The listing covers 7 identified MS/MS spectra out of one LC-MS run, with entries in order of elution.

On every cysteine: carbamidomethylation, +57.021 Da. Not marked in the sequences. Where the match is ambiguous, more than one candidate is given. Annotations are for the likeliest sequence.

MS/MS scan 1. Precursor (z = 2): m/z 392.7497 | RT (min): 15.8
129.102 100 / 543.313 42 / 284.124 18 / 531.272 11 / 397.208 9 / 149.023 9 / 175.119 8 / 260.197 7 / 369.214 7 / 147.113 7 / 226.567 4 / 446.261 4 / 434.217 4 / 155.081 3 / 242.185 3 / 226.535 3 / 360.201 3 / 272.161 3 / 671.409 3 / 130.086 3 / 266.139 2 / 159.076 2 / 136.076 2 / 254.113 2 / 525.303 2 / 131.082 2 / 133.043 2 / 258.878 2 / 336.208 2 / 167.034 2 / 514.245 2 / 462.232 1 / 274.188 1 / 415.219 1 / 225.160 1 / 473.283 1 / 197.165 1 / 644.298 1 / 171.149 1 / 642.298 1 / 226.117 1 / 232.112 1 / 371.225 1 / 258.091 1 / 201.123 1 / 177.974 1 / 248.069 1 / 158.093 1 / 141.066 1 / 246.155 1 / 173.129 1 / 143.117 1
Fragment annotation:
y1-H2O 129.10
y5 543.31
internal-PGE 284.12
internal-PGEI 397.21
y2 260.20
y1 147.11
y4 446.26
b2 242.19
y5(2+) 272.16
y6 671.41
y1-NH3 130.09
b5 525.30
y6(2+) 336.21
b2-NH3 225.16
y3-H2O 371.23
Candidate peptides: {"IKPGEIK": "near certain"}
Monoisotopic mass: 783.4854 Da
Order not shown by the fragments: G4-E5

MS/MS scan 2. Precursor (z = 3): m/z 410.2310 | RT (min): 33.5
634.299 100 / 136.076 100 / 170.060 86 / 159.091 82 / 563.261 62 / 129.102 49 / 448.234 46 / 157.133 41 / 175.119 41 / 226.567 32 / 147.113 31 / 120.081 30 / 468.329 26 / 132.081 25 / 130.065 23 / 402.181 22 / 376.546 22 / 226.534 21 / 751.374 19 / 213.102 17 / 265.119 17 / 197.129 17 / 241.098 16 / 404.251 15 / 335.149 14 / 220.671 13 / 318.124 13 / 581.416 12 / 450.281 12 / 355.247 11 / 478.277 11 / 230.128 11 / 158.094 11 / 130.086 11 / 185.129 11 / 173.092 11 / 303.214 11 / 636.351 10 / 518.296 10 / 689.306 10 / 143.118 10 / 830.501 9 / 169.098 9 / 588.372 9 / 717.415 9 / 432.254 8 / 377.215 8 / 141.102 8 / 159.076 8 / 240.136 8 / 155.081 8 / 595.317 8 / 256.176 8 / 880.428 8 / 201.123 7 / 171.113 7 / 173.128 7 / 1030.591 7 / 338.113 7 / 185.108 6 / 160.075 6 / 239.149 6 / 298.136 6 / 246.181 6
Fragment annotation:
y1-H2O 129.10
y1 147.11
y10(3+) 376.55
y3 404.25
y1-NH3 130.09
y7 830.50
y5 588.37
y6 717.42
a2 171.11
Candidate peptides: {"TPAELEALKEK": "very likely"}
Monoisotopic mass: 1227.6711 Da
Order not shown by the fragments: P2-E4, A7-L8, K9-E10

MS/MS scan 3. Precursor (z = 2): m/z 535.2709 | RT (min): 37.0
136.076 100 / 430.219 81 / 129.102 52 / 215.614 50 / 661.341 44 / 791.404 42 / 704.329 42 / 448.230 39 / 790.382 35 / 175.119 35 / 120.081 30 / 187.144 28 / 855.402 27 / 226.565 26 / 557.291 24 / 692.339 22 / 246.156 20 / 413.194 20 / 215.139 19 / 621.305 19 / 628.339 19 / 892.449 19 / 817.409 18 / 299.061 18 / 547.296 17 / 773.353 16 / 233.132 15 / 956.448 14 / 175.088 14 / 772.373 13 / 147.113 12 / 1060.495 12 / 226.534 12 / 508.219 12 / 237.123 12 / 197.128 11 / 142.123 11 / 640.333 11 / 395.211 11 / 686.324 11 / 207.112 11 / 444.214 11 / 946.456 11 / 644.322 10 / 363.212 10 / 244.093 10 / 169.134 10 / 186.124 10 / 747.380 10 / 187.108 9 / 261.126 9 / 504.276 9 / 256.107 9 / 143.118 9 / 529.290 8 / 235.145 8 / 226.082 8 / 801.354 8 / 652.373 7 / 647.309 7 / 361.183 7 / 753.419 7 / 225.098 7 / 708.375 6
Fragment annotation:
immonium Y 136.08
y7-CH4SO 791.40
a2 187.14
y7 855.40
y6 692.34
b2 215.14
y5 621.31
y6-CH4SO 628.34
y8-CH4SO 892.45
y8 956.45
y4 508.22
b2-H2O 197.13
y3 361.18
Candidate peptides: {"ITYALM[+15.9949]GRE": "very likely"}
Monoisotopic mass: 1068.5274 Da
Order not shown by the fragments: G7-E9

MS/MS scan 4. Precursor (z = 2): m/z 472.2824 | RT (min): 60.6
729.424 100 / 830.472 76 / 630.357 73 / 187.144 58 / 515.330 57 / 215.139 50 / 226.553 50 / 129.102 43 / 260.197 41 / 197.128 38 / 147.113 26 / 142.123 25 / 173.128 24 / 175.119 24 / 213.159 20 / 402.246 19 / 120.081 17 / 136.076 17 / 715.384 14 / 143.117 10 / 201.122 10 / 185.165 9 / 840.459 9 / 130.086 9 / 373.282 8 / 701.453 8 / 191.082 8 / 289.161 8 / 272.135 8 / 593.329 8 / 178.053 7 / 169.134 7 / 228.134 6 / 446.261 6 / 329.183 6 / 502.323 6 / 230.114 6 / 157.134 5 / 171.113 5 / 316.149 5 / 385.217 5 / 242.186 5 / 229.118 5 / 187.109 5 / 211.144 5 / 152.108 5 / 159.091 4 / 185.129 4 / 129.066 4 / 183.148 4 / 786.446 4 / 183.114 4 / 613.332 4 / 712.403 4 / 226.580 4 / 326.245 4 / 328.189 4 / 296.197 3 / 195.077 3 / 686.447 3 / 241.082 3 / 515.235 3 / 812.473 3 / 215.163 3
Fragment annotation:
y6 729.42
y7 830.47
y5 630.36
a2 187.14
y4 515.33
b2 215.14
b2-H2O 197.13
internal-TV-CO 173.13
y1 175.12
y3 402.25
internal-TV 201.12
y2 289.16
y2-NH3 272.14
internal-LN 228.13
internal-TVD 316.15
y3-NH3 385.22
internal-DL 229.12
internal-TV-H2O 183.11
y5-NH3 613.33
y6-NH3 712.40
internal-VDL 328.19
b3-H2O 296.20
Candidate peptides: {"ITVDLLNR": "near certain"}
Monoisotopic mass: 942.5498 Da
Order not shown by the fragments: none

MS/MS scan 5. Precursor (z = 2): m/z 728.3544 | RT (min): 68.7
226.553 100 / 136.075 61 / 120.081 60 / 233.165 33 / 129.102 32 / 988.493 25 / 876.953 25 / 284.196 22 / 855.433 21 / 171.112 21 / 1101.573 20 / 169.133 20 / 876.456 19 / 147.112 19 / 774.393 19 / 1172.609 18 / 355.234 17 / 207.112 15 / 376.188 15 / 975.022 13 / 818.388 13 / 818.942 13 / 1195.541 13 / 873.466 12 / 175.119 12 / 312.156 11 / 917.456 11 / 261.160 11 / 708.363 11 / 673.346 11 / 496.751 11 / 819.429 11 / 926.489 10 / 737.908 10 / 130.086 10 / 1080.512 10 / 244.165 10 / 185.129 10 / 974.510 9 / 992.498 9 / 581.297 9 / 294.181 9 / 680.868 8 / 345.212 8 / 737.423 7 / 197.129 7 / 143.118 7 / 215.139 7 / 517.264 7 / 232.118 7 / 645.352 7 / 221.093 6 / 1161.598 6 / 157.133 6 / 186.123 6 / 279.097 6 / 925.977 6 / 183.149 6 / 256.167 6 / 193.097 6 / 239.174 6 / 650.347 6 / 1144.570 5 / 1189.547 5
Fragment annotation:
immonium Y 136.08
immonium F 120.08
a2 233.17
y1-H2O 129.10
y1 147.11
b3 376.19
y7 818.39
y10 1195.54
y8 917.46
b2 261.16
y1-NH3 130.09
y9 1080.51
Candidate peptides: {"FLDYVDQDIAEK": "very likely"}
Monoisotopic mass: 1454.6929 Da
Order not shown by the fragments: F1-L2, D6-E11

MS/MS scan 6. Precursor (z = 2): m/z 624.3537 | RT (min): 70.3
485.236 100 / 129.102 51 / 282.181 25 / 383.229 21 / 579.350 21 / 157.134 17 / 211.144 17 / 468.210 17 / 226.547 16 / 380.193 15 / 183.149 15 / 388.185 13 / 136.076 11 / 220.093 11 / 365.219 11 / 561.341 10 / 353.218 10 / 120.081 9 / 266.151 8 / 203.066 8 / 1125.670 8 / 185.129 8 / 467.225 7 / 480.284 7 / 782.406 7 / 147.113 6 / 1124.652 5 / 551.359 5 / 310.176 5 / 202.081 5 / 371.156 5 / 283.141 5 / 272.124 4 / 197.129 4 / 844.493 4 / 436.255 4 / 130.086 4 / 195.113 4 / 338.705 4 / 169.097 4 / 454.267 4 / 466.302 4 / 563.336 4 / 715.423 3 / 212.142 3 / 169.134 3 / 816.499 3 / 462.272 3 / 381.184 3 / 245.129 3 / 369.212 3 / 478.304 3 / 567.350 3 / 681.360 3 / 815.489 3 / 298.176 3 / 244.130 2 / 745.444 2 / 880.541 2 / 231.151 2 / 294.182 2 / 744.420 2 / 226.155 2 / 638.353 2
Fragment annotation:
y5 485.24
b3 282.18
internal-PLAT 383.23
internal-PLATPV 579.35
a2 157.13
internal-IP 211.14
y5-NH3 468.21
internal-PPAN 380.19
internal-IP-CO 183.15
y4 388.19
y2 220.09
internal-VPPA 365.22
internal-PPA 266.15
y2-NH3 203.07
b2 185.13
y5-H2O 467.23
internal-PLATP 480.28
y8 782.41
b12-H2O 1124.65
y2-H2O 202.08
y4-NH3 371.16
internal-PAN 283.14
internal-PV 197.13
internal-PP 195.11
internal-PA 169.10
b5 466.30
internal-PV-CO 169.13
internal-PVPPA 462.27
internal-ATPV 369.21
b6 567.35
y7 681.36
internal-TPV 298.18
internal-PVP 294.18
Candidate peptides: {"AIPLATPVPPANS": "near certain"}
Monoisotopic mass: 1246.6921 Da
Order not shown by the fragments: A1-I2, L4-A5, P7-V8, P10-A11, N12-S13

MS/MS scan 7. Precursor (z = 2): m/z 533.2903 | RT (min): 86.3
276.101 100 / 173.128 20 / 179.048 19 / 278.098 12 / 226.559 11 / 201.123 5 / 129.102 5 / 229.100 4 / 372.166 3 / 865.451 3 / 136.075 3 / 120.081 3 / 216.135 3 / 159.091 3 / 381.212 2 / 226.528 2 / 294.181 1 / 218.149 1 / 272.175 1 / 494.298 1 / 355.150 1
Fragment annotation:
a2 173.13
b2 201.12
y7 865.45
immonium F 120.08
immonium W 159.09
y3 381.21
y2 294.18
y4 494.30
Candidate peptides: {"SIANWISKF": "very likely"}
Monoisotopic mass: 1064.5655 Da
Order not shown by the fragments: S1-I2, A3-W5, K8-F9

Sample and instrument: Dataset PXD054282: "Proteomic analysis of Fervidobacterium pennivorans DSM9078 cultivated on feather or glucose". This one is from Fervidobacterium pennivorans DSM 9078. Sample details: strain: DSM 9078; genome: CP003260. Digestion was done with trypsin. Recorded on Orbitrap Exploris 480.